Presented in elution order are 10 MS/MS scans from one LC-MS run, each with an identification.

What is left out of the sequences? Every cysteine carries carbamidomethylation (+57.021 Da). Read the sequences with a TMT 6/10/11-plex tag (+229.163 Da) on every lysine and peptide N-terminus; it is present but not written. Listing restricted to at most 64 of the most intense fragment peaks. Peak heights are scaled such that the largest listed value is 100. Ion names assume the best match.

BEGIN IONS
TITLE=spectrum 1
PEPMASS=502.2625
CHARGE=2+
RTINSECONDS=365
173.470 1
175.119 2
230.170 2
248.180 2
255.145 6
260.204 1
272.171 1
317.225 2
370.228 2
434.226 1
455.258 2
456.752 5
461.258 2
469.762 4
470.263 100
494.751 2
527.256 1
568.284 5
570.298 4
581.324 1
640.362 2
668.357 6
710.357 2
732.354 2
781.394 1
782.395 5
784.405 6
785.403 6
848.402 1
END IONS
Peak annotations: 175.12 -> y_1 | 230.17 -> whole tag | 255.15 -> y_2-NH3 | 272.17 -> y_2 | 370.23 -> b_2-CH4SO | 434.23 -> b_2 | 470.26 -> precursor-CH4SO^2 | 570.30 -> y_6 | 581.32 -> b_5-CH4SO | 668.36 -> b_6-CH4SO | 732.35 -> b_6
Putative peptide: GM(ox)PGGSPR
Probability: 0.90
Matched intensity: 71%
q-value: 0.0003
Stretches of unproven order: G1-M2, P3-S6

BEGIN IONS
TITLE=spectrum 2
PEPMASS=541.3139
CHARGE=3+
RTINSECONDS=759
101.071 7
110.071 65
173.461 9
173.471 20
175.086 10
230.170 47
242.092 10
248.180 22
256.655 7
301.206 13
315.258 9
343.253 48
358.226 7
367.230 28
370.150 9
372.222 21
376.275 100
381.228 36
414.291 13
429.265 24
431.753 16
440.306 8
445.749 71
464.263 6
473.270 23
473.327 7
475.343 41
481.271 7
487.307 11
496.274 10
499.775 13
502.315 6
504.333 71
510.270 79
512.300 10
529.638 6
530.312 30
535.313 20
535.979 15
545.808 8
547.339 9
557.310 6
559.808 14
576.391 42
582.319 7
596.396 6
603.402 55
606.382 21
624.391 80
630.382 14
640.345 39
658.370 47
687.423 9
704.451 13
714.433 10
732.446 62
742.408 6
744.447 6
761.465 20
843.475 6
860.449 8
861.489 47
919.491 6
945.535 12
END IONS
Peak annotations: 101.07 -> imm(Q) | 110.07 -> imm(H) | 230.17 -> whole tag | 315.26 -> a_1 | 343.25 -> b_1 | 372.22 -> b_5-H2O^2 | 376.28 -> y_1 | 381.23 -> b_5^2 | 440.31 -> b_2 | 445.75 -> b_6^2 | 487.31 -> y_2-NH3 | 499.78 -> y_6^2 | 504.33 -> y_2 | 510.27 -> b_7^2 | 535.31 -> precursor-H2O^3 | 559.81 -> b_8^2 | 596.40 -> a_4 | 603.40 -> y_3 | 606.38 -> b_4-H2O | 624.39 -> b_4 | 640.35 -> y_9^2 | 714.43 -> y_4-H2O | 732.45 -> y_4 | 843.48 -> y_5-H2O | 861.49 -> y_5
Putative peptide: LPPSHEEVQK
Probability: 0.99
Matched intensity: 63%
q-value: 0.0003
Stretches of unproven order: P3-S4

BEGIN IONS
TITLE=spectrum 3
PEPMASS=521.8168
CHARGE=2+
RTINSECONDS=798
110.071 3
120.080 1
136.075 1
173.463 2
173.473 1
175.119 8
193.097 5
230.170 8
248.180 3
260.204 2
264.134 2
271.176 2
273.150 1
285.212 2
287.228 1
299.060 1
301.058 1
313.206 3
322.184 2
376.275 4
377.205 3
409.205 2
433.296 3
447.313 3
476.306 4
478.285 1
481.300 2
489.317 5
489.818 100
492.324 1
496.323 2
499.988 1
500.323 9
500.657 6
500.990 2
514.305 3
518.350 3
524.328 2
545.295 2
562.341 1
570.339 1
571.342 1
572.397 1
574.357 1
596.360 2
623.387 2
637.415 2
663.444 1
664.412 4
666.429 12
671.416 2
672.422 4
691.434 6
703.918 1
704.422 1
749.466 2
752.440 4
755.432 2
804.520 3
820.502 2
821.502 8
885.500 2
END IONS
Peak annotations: 175.12 -> y_1 | 230.17 -> whole tag | 271.18 -> y_2-NH3 | 377.21 -> b_1 | 481.30 -> b_3-CH4SO | 489.82 -> precursor-CH4SO^2 | 545.30 -> b_3 | 666.43 -> y_6 | 691.43 -> b_5-CH4SO | 755.43 -> b_5 | 804.52 -> b_6-CH4SO
Putative peptide: M(ox)PAPIIR
Probability: 0.90
Matched intensity: 54%
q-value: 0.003
Stretches of unproven order: P2-A3, P4-I5

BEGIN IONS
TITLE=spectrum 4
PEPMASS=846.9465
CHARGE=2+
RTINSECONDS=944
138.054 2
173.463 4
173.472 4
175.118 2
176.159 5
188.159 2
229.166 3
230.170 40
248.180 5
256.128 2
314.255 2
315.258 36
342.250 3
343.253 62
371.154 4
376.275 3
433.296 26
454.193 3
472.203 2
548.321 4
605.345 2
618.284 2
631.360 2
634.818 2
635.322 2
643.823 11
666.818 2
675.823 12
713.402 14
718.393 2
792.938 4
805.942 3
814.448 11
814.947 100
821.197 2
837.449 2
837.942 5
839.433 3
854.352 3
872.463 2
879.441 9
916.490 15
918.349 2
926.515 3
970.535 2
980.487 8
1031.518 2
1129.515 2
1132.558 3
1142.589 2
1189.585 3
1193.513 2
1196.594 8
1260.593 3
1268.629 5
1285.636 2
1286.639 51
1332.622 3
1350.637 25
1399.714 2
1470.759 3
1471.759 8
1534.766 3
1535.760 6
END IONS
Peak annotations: 230.17 -> whole tag | 256.13 -> int(PGT) | 315.26 -> a_1 | 343.25 -> b_1 | 371.15 -> int(PGTD) | 376.28 -> y_1 | 433.30 -> y_2 | 472.20 -> int(PGTDT) | 548.32 -> y_3 | 618.28 -> y_10-H2O^2 | 631.36 -> y_4-CH4SO | 643.82 -> y_11-CH4SO^2 | 666.82 -> y_11-H2O^2 | 675.82 -> y_11^2 | 713.40 -> b_5 | 718.39 -> y_5-CH4SO | 814.45 -> b_6 | 814.95 -> precursor-CH4SO^2 | 837.94 -> precursor-H2O^2 | 879.44 -> y_6 | 916.49 -> y_7-CH4SO | 980.49 -> y_7 | 1031.52 -> y_8-CH4SO | 1132.56 -> y_9-CH4SO | 1189.59 -> y_10-CH4SO | 1196.59 -> b_10-CH4SO | 1260.59 -> b_10 | 1286.64 -> y_11-CH4SO | 1332.62 -> y_11-H2O | 1350.64 -> y_11
Putative peptide: IPGTDTPSM(ox)DGK
Probability: 0.99
Matched intensity: 82%
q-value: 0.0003
Stretches of unproven order: P2-D5, P7-M9

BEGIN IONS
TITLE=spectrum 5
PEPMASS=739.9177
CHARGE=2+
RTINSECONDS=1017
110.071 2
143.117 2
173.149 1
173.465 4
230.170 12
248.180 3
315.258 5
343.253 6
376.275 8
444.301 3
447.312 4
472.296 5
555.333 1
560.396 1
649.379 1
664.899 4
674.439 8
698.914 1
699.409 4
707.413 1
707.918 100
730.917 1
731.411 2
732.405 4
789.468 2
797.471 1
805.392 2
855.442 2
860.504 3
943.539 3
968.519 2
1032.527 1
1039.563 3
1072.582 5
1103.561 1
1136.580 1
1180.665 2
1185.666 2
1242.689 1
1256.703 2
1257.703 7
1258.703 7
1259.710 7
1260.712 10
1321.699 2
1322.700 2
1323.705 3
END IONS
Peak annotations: 230.17 -> whole tag | 315.26 -> a_1 | 343.25 -> b_1 | 376.28 -> y_1 | 444.30 -> a_2 | 447.31 -> y_2 | 472.30 -> b_2 | 555.33 -> b_3-CH4SO | 560.40 -> y_3 | 674.44 -> y_4 | 707.92 -> precursor-CH4SO^2 | 730.92 -> precursor-H2O^2 | 731.41 -> precursor-NH3^2 | 789.47 -> y_5 | 805.39 -> b_5 | 855.44 -> b_6-CH4SO | 860.50 -> y_6 | 943.54 -> y_7-CH4SO | 968.52 -> b_7-CH4SO | 1032.53 -> b_7 | 1039.56 -> b_8-CH4SO | 1072.58 -> y_8-CH4SO | 1103.56 -> b_8 | 1136.58 -> y_8
Putative peptide: IEM(ox)ADNLAK
Probability: 0.99
Matched intensity: 72%
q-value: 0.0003
Stretches of unproven order: none

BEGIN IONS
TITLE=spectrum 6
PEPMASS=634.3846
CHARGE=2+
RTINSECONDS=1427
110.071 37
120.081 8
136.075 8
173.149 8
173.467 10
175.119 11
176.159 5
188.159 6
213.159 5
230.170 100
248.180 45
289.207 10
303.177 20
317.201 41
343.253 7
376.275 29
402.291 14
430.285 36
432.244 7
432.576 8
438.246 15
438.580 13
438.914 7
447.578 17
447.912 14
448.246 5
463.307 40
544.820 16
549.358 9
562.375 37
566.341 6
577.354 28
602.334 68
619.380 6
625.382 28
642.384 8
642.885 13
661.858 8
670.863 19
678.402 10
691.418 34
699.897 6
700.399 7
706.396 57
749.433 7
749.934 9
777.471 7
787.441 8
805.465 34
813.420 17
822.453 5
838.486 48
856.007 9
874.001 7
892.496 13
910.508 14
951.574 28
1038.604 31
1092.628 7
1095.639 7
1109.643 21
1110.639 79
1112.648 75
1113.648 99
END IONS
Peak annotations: 120.08 -> imm(F) | 230.17 -> whole tag | 289.21 -> a_1 | 317.20 -> b_1 | 376.28 -> y_1 | 402.29 -> a_2 | 430.29 -> b_2 | 463.31 -> y_2 | 549.36 -> a_3 | 562.38 -> y_3 | 577.35 -> b_3 | 625.38 -> precursor-H2O^2 | 678.40 -> a_4 | 691.42 -> y_4 | 706.40 -> b_4 | 777.47 -> a_5 | 805.47 -> b_5 | 838.49 -> y_5 | 892.50 -> b_6 | 951.57 -> y_6
Putative peptide: SLFEVSK
Probability: 0.99
Matched intensity: 43%
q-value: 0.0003
Stretches of unproven order: none

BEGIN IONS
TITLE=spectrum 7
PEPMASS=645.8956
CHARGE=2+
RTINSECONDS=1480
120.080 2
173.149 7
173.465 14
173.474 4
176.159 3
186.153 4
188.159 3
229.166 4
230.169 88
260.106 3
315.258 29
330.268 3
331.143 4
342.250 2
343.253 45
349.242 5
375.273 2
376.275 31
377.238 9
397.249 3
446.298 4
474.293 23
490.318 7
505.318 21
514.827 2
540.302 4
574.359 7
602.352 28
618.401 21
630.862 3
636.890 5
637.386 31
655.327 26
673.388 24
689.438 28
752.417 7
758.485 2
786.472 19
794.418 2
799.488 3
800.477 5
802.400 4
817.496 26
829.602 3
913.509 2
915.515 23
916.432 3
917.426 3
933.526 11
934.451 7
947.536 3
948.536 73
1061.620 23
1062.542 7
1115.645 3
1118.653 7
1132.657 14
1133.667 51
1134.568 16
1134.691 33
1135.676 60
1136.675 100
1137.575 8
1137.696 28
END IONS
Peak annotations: 230.17 -> whole tag | 260.11 -> int(MQ) | 315.26 -> a_1 | 331.14 -> int(MQA) | 343.25 -> b_1 | 376.28 -> y_1 | 446.30 -> a_2 | 474.29 -> b_2 | 505.32 -> y_2 | 574.36 -> a_3 | 602.35 -> b_3 | 618.40 -> y_3 | 636.89 -> precursor-H2O^2 | 637.39 -> precursor-NH3^2 | 673.39 -> b_4 | 689.44 -> y_4 | 786.47 -> b_5 | 799.49 -> y_5-H2O | 800.48 -> y_5-NH3 | 817.50 -> y_5 | 915.52 -> b_6 | 948.54 -> y_6
Putative peptide: IMQALEK
Probability: 0.99
Matched intensity: 52%
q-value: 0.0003
Stretches of unproven order: none

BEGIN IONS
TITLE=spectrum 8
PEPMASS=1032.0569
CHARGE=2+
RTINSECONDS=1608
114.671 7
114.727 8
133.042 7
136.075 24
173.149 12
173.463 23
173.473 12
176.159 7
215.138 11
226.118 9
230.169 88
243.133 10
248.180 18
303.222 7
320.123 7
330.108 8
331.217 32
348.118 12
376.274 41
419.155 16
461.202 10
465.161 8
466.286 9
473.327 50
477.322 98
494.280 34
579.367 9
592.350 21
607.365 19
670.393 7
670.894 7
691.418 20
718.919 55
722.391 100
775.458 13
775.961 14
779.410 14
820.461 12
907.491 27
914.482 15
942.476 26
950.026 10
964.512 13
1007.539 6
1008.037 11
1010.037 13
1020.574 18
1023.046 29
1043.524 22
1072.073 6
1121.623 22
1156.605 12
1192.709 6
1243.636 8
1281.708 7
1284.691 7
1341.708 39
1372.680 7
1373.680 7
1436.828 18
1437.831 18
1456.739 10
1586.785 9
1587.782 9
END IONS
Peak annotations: 136.08 -> imm(Y) | 215.14 -> int(TL) | 230.17 -> whole tag | 303.22 -> a_1 | 331.22 -> b_1 | 376.27 -> y_1 | 466.29 -> a_2 | 477.32 -> y_2 | 494.28 -> b_2 | 579.37 -> a_3 | 592.35 -> y_3 | 607.37 -> b_3 | 691.42 -> y_4 | 722.39 -> b_4 | 779.41 -> b_5 | 820.46 -> y_5 | 907.49 -> y_6 | 914.48 -> a_6 | 942.48 -> b_6 | 1020.57 -> y_7 | 1023.05 -> precursor-H2O^2 | 1043.52 -> b_7 | 1121.62 -> y_8 | 1156.61 -> b_8 | 1243.64 -> b_9 | 1284.69 -> y_9 | 1341.71 -> y_10 | 1372.68 -> b_10 | 1373.68 -> b_10 isotope | 1456.74 -> y_11 | 1586.79 -> b_12 | 1587.78 -> b_12 isotope
Putative peptide: TYLDGYTLSEVDTK
Probability: 0.90
Matched intensity: 65%
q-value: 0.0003
Stretches of unproven order: none

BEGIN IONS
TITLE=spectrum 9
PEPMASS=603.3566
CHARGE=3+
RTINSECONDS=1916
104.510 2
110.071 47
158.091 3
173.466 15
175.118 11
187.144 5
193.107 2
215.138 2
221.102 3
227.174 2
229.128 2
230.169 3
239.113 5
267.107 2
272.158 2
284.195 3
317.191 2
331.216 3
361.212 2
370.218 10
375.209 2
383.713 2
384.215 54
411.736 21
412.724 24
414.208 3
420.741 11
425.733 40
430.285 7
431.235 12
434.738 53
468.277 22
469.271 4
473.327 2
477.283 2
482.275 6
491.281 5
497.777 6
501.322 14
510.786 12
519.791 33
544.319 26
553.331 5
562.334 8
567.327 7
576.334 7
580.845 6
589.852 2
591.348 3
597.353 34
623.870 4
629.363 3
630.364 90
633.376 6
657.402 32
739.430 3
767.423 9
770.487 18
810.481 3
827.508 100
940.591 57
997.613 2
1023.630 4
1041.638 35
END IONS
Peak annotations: 110.07 -> imm(H) | 158.09 -> y_1-NH3 | 175.12 -> y_1 | 187.14 -> int(TL-CO) | 215.14 -> int(TL) | 221.10 -> int(HT-H2O) | 227.17 -> int(LL) | 229.13 -> y_2-NH3 | 230.17 -> whole tag | 239.11 -> int(HT) | 267.11 -> int(EH) | 272.16 -> int(TLG) | 284.20 -> int(LGL) | 317.19 -> y_3 | 331.22 -> b_1 | 375.21 -> b_5-H2O^2 | 384.22 -> b_5^2 | 414.21 -> y_4-NH3 | 425.73 -> b_6-H2O^2 | 430.29 -> b_2 | 431.24 -> y_4 | 434.74 -> b_6^2 | 473.33 -> a_3 | 482.28 -> b_7-H2O^2 | 491.28 -> b_7^2 | 501.32 -> b_3 | 510.79 -> b_8-H2O^2 | 519.79 -> b_8^2 | 544.32 -> y_5 | 567.33 -> b_9-H2O^2 | 576.33 -> b_9^2 | 580.85 -> y_11-H2O^2 | 589.85 -> y_11^2 | 597.35 -> precursor-H2O^3 | 623.87 -> b_10-H2O^2 | 630.36 -> b_4 | 657.40 -> y_6 | 739.43 -> y_14^2 | 767.42 -> b_5 | 770.49 -> y_7 | 810.48 -> y_8-NH3 | 827.51 -> y_8 | 940.59 -> y_9 | 1023.63 -> y_10-H2O | 1041.64 -> y_10
Putative peptide: TVAEHTLGLLLNAAR
Probability: 0.99
Matched intensity: 84%
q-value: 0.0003
Stretches of unproven order: none

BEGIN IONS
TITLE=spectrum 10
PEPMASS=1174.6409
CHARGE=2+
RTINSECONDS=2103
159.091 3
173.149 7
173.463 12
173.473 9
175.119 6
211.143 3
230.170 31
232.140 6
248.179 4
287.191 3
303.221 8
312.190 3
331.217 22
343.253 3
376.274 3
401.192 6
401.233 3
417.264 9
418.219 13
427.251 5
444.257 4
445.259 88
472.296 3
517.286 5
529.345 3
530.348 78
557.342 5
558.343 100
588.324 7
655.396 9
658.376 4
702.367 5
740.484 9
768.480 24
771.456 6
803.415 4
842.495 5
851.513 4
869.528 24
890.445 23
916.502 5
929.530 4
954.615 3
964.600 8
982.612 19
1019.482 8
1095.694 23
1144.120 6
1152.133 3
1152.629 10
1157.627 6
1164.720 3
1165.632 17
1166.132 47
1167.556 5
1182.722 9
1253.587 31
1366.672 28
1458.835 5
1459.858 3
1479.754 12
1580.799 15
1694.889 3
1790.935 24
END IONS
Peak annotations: 159.09 -> imm(W) | 175.12 -> y_1 | 211.14 -> int(LP) | 230.17 -> whole tag | 232.14 -> y_2 | 303.22 -> a_1 | 312.19 -> int(PIT) | 331.22 -> b_1 | 401.19 -> y_3-NH3 | 417.26 -> a_2 | 418.22 -> y_3 | 427.25 -> b_2-H2O | 445.26 -> b_2 | 517.29 -> y_4 | 530.35 -> a_3 | 558.34 -> b_3 | 588.32 -> y_5 | 655.40 -> b_4 | 702.37 -> y_6 | 740.48 -> a_5 | 768.48 -> b_5 | 803.42 -> y_7 | 851.51 -> b_6-H2O | 869.53 -> b_6 | 890.45 -> y_8 | 954.62 -> a_7 | 964.60 -> b_7-H2O | 982.61 -> b_7 | 1019.48 -> y_9 | 1095.69 -> b_8 | 1164.72 -> b_9-H2O | 1165.63 -> precursor-H2O^2 | 1166.13 -> precursor-NH3^2 | 1182.72 -> b_9 | 1253.59 -> y_11 | 1366.67 -> y_12 | 1458.84 -> b_11 | 1479.75 -> y_13 | 1580.80 -> y_14 | 1790.94 -> y_16
Putative peptide: TNLPITLLSFESTNAVWGR
Probability: 0.99
Matched intensity: 86%
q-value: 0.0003
Stretches of unproven order: none

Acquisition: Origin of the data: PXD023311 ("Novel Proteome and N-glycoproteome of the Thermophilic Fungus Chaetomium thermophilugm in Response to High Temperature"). Derived from Thermochaetoides thermophila. Sample details: strain: CGMCC 3.17990; material: mycelium; medium: CCM medium; time: 3 days growth; temperature: 30, 50 and 55 °C mixed in one TMT set; fraction: 13. Enzymatic digestion was performed using trypsin. Run on Q Exactive Plus, fragmented with HCD.